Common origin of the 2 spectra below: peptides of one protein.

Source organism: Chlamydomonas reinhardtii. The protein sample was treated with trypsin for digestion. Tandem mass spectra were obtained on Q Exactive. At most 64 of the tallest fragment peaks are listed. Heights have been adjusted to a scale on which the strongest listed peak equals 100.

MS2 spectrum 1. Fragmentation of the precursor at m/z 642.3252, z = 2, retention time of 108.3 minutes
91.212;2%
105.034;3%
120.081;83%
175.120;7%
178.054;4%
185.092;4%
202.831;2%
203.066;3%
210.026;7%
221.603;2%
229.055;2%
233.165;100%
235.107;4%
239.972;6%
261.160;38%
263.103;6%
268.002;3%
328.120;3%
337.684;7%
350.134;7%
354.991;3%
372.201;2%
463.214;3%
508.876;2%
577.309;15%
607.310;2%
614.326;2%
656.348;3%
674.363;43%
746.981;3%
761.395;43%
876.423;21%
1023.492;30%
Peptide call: FLFDSPPAAYR (confidence 99%)
Marked peaks:
y1 +R	175.120
y5	577.309
y6 +P	674.363
y6²⁺	337.684
y7 +S	761.395
y8 +D	876.423
y9 +F	1023.492
b2 +FL	261.160
a2	233.165
int SP	185.092
int DS	203.066
int AY	235.107
int FD	263.103
int FDS	350.134
immonium F	120.081

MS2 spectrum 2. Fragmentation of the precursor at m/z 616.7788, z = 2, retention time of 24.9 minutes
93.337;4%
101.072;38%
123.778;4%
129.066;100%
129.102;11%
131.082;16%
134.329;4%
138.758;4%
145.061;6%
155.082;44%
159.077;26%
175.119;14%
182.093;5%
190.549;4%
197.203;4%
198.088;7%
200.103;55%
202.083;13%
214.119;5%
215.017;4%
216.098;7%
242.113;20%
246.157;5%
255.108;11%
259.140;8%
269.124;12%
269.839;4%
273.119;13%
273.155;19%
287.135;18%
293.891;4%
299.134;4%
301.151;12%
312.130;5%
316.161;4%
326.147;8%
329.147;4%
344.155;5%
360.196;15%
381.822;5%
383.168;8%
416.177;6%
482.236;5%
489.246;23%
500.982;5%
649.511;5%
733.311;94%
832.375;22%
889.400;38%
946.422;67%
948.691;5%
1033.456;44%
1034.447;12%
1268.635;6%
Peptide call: GAASGGVDEENAR (confidence 99%)
Marked peaks:
y1 +R	175.119
y2 +A	246.157
y3 +N	360.196
y4 +E	489.246
y6 +DE	733.311
y7 +V	832.375
y8 +G	889.400
y9 +G	946.422
y10 +S	1033.456
b2 +GA	129.066
b3 +A	200.103
b4 +S	287.135
b5 +G	344.155
b3-H2O	182.093
b4-H2O	269.124
b5-H2O	326.147
b6-H2O	383.168
b7-H2O	482.236
a2	101.072
a4	259.140
a5	316.161
int AS-CO	131.082
int SG	145.061
int AS	159.077
int ASG-H2O	198.088
int SGG	202.083
int GGV	214.119
int ASG	216.098
int ASGG	273.119
int SGGV	301.151
int GGVD	329.147

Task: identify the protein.
Uncharacterized protein (CHLRE_10g428350v5, A0A2K3D9N2).

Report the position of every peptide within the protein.
GAASGGVDEENAR (20-32), FLFDSPPAAYR (113-123).

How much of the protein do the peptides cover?
The protein has 172 residues and they cover 24 of them (14%).